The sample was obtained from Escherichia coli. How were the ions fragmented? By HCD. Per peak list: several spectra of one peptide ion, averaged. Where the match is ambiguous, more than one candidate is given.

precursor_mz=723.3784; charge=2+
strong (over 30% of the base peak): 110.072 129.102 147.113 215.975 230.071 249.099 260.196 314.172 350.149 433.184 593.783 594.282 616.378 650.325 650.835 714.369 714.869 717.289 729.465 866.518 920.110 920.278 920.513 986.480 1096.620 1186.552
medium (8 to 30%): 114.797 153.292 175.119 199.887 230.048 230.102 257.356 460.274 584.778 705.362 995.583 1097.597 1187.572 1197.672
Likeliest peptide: E(pyro)HTTEHLRAELK
Confidence: secure, 99%
Modifications: cyclisation to pyroglutamate on E1
Chemical formula: C62H100N20O20
Calculated monoisotopic mass: 1444.7423 Da
Matched intensity: 73%
Source protein: Uncharacterized protein YqjD (yqjD, P64581)
Protein positions: 4-15
Ions assigned: {"110.072": "imm H", "129.102": "y1-H2O", "147.113": "y1", "249.099": "b2", "260.196": "y2", "314.172": "internal-AEL", "350.149": "b3", "433.184": "b4-H2O", "460.274": "y4", "584.778": "b10-H2O++", "593.783": "b10++", "594.282": "b10++ isotope", "616.378": "y5", "650.325": "b11++", "650.835": "b11++ isotope", "714.369": "p-H2O++", "714.869": "p-NH3++", "717.289": "b6", "729.465": "y6", "866.518": "y7", "986.480": "b8", "995.583": "y8", "1096.620": "y9", "1186.552": "b10", "1187.572": "b10 isotope", "1197.672": "y10"}